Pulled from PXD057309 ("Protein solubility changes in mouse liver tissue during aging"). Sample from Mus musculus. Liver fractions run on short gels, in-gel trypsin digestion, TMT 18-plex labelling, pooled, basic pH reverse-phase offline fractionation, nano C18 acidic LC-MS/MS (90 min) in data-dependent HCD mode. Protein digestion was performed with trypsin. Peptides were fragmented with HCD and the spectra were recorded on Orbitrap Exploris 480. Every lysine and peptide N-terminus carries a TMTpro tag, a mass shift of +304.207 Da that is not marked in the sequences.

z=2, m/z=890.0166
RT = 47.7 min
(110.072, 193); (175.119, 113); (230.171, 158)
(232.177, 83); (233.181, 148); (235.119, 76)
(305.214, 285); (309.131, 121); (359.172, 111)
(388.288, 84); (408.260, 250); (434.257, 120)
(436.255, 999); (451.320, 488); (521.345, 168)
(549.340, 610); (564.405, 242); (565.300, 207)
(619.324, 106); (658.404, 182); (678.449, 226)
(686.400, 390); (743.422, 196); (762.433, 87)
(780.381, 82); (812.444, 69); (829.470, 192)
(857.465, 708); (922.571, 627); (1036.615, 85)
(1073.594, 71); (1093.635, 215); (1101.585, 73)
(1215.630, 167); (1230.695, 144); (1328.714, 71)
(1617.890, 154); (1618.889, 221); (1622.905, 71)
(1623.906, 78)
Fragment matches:
  451.32 y1 +K
  564.41 y2 +L
  678.45 y3 +N
  922.57 y5 +PF
  1036.62 y6 +N
  1093.64 y7 +G
  1230.70 y8 +H
  436.26 b1 +M
  549.34 b2 +I
  686.40 b3 +H
  743.42 b4 +G
  857.47 b5 +N
  1101.59 b7 +PF
  1215.63 b8 +N
  1328.71 b9 +L
  408.26 a1
  521.35 a2
  658.40 a3
  829.47 a5
  1073.59 a7
  309.13 HGN internal
  359.17 NPF internal
  110.07 immonium H
  305.21 cleaved tag
Suggested sequence: MIHGNPFNLK 0.99
Mods: only the fixed ones
Formula: C69[13C]14H133N17[15N]4O19S
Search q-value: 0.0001
Order not fixed by the main ion series: P6-F7